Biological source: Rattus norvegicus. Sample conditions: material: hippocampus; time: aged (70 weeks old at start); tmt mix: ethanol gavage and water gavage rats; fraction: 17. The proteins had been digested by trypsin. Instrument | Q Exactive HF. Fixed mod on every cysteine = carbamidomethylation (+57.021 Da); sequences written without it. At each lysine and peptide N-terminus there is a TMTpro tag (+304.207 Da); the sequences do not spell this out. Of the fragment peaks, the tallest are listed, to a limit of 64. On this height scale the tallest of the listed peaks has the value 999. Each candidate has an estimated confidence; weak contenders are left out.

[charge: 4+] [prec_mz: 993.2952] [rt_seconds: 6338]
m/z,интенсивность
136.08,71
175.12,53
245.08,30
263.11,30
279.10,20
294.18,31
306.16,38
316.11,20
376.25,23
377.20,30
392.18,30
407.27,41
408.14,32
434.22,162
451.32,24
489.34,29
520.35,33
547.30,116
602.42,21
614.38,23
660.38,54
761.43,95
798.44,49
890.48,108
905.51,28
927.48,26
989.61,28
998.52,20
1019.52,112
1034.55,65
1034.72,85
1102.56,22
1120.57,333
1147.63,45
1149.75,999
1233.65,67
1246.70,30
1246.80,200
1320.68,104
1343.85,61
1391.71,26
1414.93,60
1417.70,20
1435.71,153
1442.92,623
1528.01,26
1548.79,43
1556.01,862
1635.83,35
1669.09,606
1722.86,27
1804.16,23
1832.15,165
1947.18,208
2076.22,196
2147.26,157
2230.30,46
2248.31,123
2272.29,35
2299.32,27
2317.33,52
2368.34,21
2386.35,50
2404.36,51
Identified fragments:
- immonium Y, 136.08
- y1+, 175.12
- int DE, 245.08
- int YD, 279.10
- int PPV, 294.18
- y2+, 306.16
- int DEA, 316.11
- b1+, 376.25
- y3+, 377.20
- int LYD, 392.18
- int PPVI, 407.27
- int YDE, 408.14
- y4+, 434.22
- b2+, 489.34
- int PPVIL, 520.35
- y5+, 547.30
- b3+, 602.42
- y6+, 660.38
- y7+, 761.43
- y8+, 890.48
- y9+, 1019.52
- b4+, 1034.72
- y10-H2O+, 1102.56
- y10+, 1120.57
- b5+, 1149.75
- y11+, 1233.65
- b6+, 1246.80
- y12+, 1320.68
- b7+, 1343.85
- a8+, 1414.93
- y13-H2O+, 1417.70
- y13+, 1435.71
- b8+, 1442.92
- a9+, 1528.01
- y14+, 1548.79
- b9+, 1556.01
- y15+, 1635.83
- b10+, 1669.09
- y16+, 1722.86
- a11+, 1804.16
- b11+, 1832.15
- b12+, 1947.18
- b13+, 2076.22
- b14+, 2147.26
- b15-H2O+, 2230.30
- b15+, 2248.31
- b16-H2O+, 2317.33
- b17-H2O+, 2404.36
Best candidate: AILKDPPVILYDEATSSLDSITEETILGAMR, probability 99%
Modifications: only the fixed ones
Theoretical neutral mass: 3969.1517 Da
Precursor error: -0.0 ppm
Explained intensity: 92%
Cleavages seen: 30 of 30
Protein match: Iron-sulfur clusters transporter ABCB7, mitochondrial (Abcb7, Q704E8)
Taxon: Rattus norvegicus
Measured neutral mass: 3969.152 Da
Order taken from the database: none